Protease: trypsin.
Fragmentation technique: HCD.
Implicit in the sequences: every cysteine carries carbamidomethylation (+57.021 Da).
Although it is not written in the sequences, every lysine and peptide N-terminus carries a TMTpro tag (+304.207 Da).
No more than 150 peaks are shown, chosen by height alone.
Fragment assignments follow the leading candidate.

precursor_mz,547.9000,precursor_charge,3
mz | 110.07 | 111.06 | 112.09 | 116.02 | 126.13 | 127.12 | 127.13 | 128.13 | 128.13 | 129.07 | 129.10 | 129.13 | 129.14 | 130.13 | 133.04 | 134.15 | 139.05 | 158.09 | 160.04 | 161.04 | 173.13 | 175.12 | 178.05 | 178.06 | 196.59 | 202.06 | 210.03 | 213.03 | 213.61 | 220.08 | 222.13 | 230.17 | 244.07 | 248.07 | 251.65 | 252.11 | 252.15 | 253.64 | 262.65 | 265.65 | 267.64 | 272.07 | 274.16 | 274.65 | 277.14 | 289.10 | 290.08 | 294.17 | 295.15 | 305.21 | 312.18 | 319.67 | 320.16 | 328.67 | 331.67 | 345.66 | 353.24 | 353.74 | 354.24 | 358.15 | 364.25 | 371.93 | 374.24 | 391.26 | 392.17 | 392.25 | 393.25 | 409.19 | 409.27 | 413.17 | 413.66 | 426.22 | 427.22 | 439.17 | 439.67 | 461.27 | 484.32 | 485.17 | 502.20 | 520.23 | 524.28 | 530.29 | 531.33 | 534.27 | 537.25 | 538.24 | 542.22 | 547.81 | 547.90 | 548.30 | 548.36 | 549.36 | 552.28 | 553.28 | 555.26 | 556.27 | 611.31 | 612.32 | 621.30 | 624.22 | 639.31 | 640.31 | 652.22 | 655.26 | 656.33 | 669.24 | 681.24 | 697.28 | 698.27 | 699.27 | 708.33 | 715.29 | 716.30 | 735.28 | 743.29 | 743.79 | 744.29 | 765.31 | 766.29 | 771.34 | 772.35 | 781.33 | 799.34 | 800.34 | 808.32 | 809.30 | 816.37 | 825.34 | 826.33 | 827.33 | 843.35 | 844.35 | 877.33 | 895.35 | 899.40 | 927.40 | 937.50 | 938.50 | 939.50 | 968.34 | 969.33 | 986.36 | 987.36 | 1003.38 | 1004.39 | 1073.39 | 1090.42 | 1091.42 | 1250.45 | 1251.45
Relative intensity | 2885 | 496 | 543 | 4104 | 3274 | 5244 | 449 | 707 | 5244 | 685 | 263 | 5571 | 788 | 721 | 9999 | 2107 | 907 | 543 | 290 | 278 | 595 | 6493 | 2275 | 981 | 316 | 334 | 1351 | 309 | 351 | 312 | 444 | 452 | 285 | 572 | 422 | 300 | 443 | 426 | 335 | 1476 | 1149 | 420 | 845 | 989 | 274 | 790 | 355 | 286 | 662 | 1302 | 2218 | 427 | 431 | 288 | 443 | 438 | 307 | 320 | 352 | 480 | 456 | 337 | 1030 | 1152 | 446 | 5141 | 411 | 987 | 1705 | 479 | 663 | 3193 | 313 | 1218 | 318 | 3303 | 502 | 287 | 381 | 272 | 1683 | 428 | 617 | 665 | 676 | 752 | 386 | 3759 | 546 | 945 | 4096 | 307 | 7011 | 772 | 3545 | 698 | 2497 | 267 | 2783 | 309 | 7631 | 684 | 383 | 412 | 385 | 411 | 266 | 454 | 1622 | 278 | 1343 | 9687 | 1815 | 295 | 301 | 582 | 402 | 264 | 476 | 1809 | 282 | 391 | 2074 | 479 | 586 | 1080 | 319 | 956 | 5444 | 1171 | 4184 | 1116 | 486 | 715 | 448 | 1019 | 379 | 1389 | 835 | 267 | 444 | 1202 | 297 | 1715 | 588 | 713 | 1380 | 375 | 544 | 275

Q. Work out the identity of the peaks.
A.
mz,ion
175.12,y1 +R
312.18,y2 +H
426.22,y3 +N
213.61,y3^2
555.26,y4 +E
715.29,y5 +C
358.15,y5^2
843.35,y6 +Q
1003.38,y7 +C
502.20,y7^2
1090.42,y8 +S
1250.45,y9 +C
392.25,b1 +S
552.28,b2 +C
639.31,b3 +S
799.34,b4 +C
927.40,b5 +Q
158.09,y1-NH3
294.17,y2-H2O
295.15,y2-NH3
409.19,y3-NH3
537.25,y4-H2O
538.24,y4-NH3
697.28,y5-H2O
698.27,y5-NH3
825.34,y6-H2O
826.33,y6-NH3
413.17,y6-H2O^2
413.66,y6-NH3^2
986.36,y7-NH3
1073.39,y8-NH3
534.27,b2-H2O
621.30,b3-H2O
781.33,b4-H2O
364.25,a1
524.28,a2
611.31,a3
771.34,a4
899.40,a5
542.22,precursor-NH3^3
547.90,precursor^3
220.08,CS-CO internal
248.07,CS internal
252.11,NH internal
272.07,CE-H2O internal
289.10,CQ internal
290.08,CE internal
110.07,imm. H
112.09,imm. R-NH3
133.04,imm. C(cam)
305.21,tag ion
126.13,tag reporter
127.12,tag reporter
127.13,tag reporter
128.13,tag reporter
128.13,tag reporter
129.13,tag reporter
129.14,tag reporter
130.13,tag reporter
134.15,tag reporter
393.25,b1 M+1
427.22,y3 M+1
553.28,b2 M+1
556.27,y4 M+1
612.32,a3 M+1
640.31,b3 M+1
699.27,y5-NH3 M+1
716.30,y5 M+1
772.35,a4 M+1
800.34,b4 M+1
827.33,y6-NH3 M+1
844.35,y6 M+1
987.36,y7-NH3 M+1
1004.39,y7 M+1
1091.42,y8 M+1
1251.45,y9 M+1

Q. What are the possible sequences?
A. SCSCQCENHR
How sure: confident

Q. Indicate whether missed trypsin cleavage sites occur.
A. No missed cleavages.

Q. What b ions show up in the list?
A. b1, b2, b3, b4 and b5.

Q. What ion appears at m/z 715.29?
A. m/z 715.29 is identified as y5, representing the last 5 residues (CENHR), charge 1+.